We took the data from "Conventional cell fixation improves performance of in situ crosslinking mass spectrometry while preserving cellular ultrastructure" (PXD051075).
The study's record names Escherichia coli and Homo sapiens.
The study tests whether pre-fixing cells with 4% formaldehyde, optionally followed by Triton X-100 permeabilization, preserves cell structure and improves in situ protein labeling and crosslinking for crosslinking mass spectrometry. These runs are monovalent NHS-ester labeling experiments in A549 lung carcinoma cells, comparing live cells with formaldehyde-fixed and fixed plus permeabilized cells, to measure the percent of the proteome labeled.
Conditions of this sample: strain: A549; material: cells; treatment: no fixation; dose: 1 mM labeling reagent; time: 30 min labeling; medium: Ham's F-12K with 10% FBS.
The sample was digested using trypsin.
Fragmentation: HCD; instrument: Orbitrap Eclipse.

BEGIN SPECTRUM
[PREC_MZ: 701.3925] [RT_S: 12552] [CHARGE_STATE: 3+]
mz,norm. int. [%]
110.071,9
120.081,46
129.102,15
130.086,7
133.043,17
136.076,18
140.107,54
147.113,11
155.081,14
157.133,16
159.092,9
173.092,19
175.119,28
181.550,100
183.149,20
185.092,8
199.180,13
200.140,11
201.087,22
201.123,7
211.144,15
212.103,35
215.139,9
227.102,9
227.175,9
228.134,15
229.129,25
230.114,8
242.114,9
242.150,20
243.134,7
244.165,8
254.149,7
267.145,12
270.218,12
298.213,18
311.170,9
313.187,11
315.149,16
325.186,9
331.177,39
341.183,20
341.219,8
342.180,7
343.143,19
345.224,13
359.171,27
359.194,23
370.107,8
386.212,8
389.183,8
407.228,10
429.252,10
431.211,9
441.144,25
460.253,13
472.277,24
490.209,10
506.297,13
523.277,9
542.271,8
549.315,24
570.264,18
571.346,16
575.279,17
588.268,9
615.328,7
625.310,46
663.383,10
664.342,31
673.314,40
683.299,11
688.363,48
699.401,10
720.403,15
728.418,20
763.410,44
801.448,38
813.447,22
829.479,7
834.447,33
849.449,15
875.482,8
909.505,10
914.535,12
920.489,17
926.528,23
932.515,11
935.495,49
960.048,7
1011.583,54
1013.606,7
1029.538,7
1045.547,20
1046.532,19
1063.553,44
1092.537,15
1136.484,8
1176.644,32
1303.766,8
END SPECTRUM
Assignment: SSK(prop)LVQNIIQTAVDQFVR
Reliability: 0.90
PTMs: propionylation on K3
Theoretical neutral mass: 2101.1532 Da
Precursor error: +1.2 ppm
Matched intensity: 30%
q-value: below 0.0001
Protein: A-kinase anchor protein 12 (AKAP12, Q02952)
Protein positions: 1546-1563
Protein's organism: Homo sapiens
Order not fixed by the main ion series: S1-K3, Q15-V17
Assigned peaks:
ion	m/z
immonium F	120.08
y1	175.12
b3-H2O	341.18
internal LVQ	341.22
internal VQN	342.18
b3	359.19
b7(2+)	407.23
b4	472.28
y9-H2O(2+)	523.28
y4	549.32
b5	571.35
y5	664.34
b6	699.40
y6	763.41
b7	813.45
y7	834.45
b8-NH3	909.51
b8	926.53
y8	935.50
y9-H2O	1045.55
y9-NH3	1046.53
y9	1063.55
y10	1176.64